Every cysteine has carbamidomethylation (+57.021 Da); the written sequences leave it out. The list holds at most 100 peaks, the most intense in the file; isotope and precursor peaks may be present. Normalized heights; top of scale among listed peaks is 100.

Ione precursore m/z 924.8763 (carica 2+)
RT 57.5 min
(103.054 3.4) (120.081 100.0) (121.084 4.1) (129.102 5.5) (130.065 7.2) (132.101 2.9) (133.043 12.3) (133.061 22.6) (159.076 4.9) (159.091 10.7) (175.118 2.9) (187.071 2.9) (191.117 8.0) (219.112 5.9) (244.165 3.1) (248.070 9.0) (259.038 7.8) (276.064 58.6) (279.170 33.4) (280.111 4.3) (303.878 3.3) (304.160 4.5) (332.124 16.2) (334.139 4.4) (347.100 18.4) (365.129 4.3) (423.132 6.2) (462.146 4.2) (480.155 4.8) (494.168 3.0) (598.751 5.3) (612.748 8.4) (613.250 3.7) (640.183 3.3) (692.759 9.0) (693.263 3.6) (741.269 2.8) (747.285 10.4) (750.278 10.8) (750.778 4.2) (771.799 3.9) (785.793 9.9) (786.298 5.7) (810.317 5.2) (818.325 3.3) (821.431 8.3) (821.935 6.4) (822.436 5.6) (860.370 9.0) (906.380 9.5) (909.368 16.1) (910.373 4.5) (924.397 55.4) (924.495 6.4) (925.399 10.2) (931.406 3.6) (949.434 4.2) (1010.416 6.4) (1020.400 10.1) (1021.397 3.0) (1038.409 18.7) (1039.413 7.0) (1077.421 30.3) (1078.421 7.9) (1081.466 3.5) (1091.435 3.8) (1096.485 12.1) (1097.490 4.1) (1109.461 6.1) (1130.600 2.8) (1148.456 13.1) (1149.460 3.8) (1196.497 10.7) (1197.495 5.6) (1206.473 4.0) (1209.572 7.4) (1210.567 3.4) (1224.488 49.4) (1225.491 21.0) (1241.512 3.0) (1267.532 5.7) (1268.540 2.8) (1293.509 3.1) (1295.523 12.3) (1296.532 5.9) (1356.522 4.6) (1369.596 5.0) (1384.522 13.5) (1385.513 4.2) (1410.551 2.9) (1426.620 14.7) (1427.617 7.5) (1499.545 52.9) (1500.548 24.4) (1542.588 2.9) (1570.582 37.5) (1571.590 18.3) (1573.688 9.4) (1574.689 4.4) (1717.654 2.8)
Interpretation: DCFGCLREWCDAFL (prob. 0.99)
Modifications: only the fixed ones
Elemental formula: C80H113N21O24S3
Precursor mass error: -2.6 ppm
Explained intensity: 69%
Bond coverage: 12 of 13
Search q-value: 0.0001
Source protein: Barrier-to-autointegration factor (BANF1, O75531)
Organism: Homo sapiens
Stretches of unproven order: D1-C2
Peak identities:
132.101 → y_1
279.170 → y_2
1096.485 → y_8
1209.572 → y_9
1369.596 → y_10
1426.620 → y_11
1573.688 → y_12
276.064 → b_2
423.132 → b_3
480.155 → b_4
640.183 → b_5
909.368 → b_7
1038.409 → b_8
1224.488 → b_9
612.748 → b_9^2+
1384.522 → b_10
692.759 → b_10^2+
1499.545 → b_11
750.278 → b_11^2+
1570.582 → b_12
785.793 → b_12^2+
1717.654 → b_13
462.146 → b_4-18
1020.400 → b_8-18
1206.473 → b_9-18
741.269 → b_11-18^2+
248.070 → a_2
1010.416 → a_8
1196.497 → a_9
1356.522 → a_10
1542.588 → a_12
159.076 → internal DA-28
187.071 → internal DA
191.117 → internal AF-28
219.112 → internal AF
334.139 → internal DAF
347.100 → internal CDA
365.129 → internal CFG
494.168 → internal CDAF
120.081 → imm. F
133.043 → imm. C(cam)
159.091 → imm. W
121.084 → imm. F isotope
613.250 → b_9^2+ isotope
693.263 → b_10^2+ isotope
750.778 → b_11^2+ isotope
786.298 → b_12^2+ isotope
910.373 → b_7 isotope
1021.397 → b_8-18 isotope
1039.413 → b_8 isotope
1097.490 → y_8 isotope
1197.495 → a_9 isotope
1210.567 → y_9 isotope
1225.491 → b_9 isotope
1427.617 → y_11 isotope
1500.548 → b_11 isotope
1571.590 → b_12 isotope
1574.689 → y_12 isotope

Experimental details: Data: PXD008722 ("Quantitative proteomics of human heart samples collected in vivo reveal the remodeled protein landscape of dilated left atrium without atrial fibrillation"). Taxonomy: Homo sapiens. Experimental condition: material: right atrium biopsy; clinical group: mitral valve regurgitation; fraction: 2. For digestion, trypsin was used. Acquisition details: instrument Q Exactive, fragmentation HCD.